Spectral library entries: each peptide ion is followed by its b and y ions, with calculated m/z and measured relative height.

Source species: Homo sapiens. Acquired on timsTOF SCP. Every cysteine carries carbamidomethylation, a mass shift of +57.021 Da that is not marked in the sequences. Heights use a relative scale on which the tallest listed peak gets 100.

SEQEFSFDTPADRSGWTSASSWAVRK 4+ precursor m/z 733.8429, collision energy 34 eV
991.532  42 (y9); 904.500  100 (y8); 833.463  57 (y7); 659.399  18 (y5); 474.183  59 (b4); 473.319  20 (y4);
417.235  67 (y7^2)

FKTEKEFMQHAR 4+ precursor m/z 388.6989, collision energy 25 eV
1046.520  45 (y8); 918.425  35 (y7); 789.382  8 (y6); 763.398  45 (b6); 642.314  31 (y5); 634.356  20 (b5);
523.764  66 (y8^2); 521.257  23 (b8^2); 511.274  72 (y4); 506.261  29 (b4); 459.716  74 (y7^2); 395.195  65 (y6^2);
383.215  100 (y3); 382.203  92 (b6^2); 377.218  40 (b3); 321.661  85 (y5^2); 246.156  56 (y2)

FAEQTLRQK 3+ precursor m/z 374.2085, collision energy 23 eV
902.505  24 (y7); 773.463  48 (y6); 645.404  71 (y5); 544.357  45 (y4); 487.275  100 (y8^2); 451.756  23 (y7^2);
431.272  76 (y3); 387.235  71 (y6^2); 348.155  64 (b3)

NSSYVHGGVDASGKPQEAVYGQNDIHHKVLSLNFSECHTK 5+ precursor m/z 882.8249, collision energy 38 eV
1022.436  47 (y8); 1016.443  28 (b10); 901.416  23 (b9); 850.433  100 (y14^2); 761.325  12 (y6); 745.326  12 (b7);
688.305  53 (b6); 674.293  21 (y5); 616.271  36 (b13^2); 551.246  46 (b5); 511.722  65 (y8^2); 454.700  59 (y7^2);
452.178  82 (b4); 385.219  93 (y3)

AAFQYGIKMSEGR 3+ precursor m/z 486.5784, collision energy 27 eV
1040.519  57 (y9); 879.472  31 (b8); 877.456  46 (y8); 820.435  8 (y7); 707.350  26 (y6); 693.845  63 (y12^2);
658.327  100 (y11^2); 642.308  74 (b12^2); 584.793  84 (y10^2); 581.272  28 (b5); 579.255  62 (y5); 520.763  70 (y9^2);
448.215  67 (y4); 439.232  60 (y8^2); 418.208  28 (b4); 410.721  83 (y7^2); 361.183  27 (y3); 354.179  62 (y6^2);
232.140  77 (y2)

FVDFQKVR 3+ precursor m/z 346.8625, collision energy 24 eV
677.409  39 (y5); 530.341  77 (y4); 402.282  100 (y3); 396.722  72 (y6^2); 339.208  73 (y5^2); 274.187  85 (y2)

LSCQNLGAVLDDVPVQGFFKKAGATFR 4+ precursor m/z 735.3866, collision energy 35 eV
1229.679  9 (y11); 1171.578  7 (b11); 1025.589  14 (y9); 998.536  31 (y18^2); 943.467  29 (b9); 941.994  33 (y17^2);
884.481  46 (y16^2); 878.521  17 (y8); 844.398  48 (b8); 826.967  19 (y15^2); 777.433  100 (y14^2); 773.361  87 (b7);
750.426  64 (y7); 728.907  55 (y13^2); 716.340  45 (b6); 679.372  48 (y12^2); 622.331  86 (y6); 615.343  52 (y11^2);
603.255  78 (b5); 586.832  39 (y10^2); 551.294  96 (y5); 489.213  62 (b4); 423.235  21 (y3); 322.187  38 (y2)

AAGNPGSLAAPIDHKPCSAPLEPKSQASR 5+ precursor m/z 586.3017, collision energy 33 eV
1112.606  27 (y10); 902.469  11 (y8); 773.426  40 (y7); 739.373  72 (b9); 676.374  61 (y6); 592.325  53 (y11^2);
556.807  100 (y10^2); 548.279  96 (y5); 508.280  27 (y9^2); 387.217  74 (y7^2); 333.188  67 (y3); 314.146  62 (b4);
262.151  33 (y2); 200.103  58 (b3)

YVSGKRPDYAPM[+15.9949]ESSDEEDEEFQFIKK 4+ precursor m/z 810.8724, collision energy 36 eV
1312.642  26 (y10); 1183.599  65 (y9); 1151.476  42 (b20^2); 1087.975  29 (y18^2); 1052.457  31 (y17^2); 964.920  41 (b17^2);
930.413  36 (y15^2); 903.468  29 (b8); 900.399  100 (b16^2); 842.885  16 (b15^2); 810.487  52 (y6); 778.859  57 (y12^2);
755.853  56 (b13^2); 691.332  43 (b12^2); 663.419  24 (y5); 592.303  62 (y9^2); 569.288  53 (b10^2); 535.360  29 (y4);
535.287  46 (b5); 534.790  64 (y8^2); 452.238  33 (b8^2); 405.747  72 (y6^2); 388.292  39 (y3); 350.171  40 (b3);
275.208  41 (y2); 263.139  19 (b2)